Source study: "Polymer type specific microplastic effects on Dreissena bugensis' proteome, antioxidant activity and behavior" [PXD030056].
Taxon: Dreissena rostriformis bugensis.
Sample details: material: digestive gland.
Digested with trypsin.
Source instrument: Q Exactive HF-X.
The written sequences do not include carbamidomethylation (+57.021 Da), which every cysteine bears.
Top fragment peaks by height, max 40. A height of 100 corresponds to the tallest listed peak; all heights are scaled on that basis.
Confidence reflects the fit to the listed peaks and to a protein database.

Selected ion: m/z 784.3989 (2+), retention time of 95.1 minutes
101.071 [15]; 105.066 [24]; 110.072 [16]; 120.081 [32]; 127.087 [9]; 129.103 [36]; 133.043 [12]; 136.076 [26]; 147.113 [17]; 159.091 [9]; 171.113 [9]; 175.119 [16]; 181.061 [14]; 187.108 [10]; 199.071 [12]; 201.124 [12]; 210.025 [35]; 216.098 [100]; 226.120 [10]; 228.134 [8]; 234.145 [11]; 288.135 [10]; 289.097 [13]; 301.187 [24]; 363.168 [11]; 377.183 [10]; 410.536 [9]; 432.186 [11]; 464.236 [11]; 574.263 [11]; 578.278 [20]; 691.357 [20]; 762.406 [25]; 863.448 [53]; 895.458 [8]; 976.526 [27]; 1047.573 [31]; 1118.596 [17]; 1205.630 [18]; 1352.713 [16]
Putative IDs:
* SQFSAAITALNTESK (99%)
Modifications: none
Intensity explained: 66%
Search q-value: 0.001
Precursor neutral mass: 1566.783 Da
Termini: one end was not made by the enzyme
Peak identities: 101.071 is imm. Q, 120.081 is imm. F, 129.103 is y1-H2O, 147.113 is y1, 199.071 is b2-NH3, 216.098 is b2, 228.134 is internal LN, 234.145 is y2, 363.168 is b3, 377.183 is internal FSAA, 432.186 is b4-H2O, 464.236 is y4, 574.263 is b6-H2O, 578.278 is y5, 691.357 is y6, 762.406 is y7, 863.448 is y8, 976.526 is y9, 1047.573 is y10, 1118.596 is y11, 1205.630 is b12, 1352.713 is y13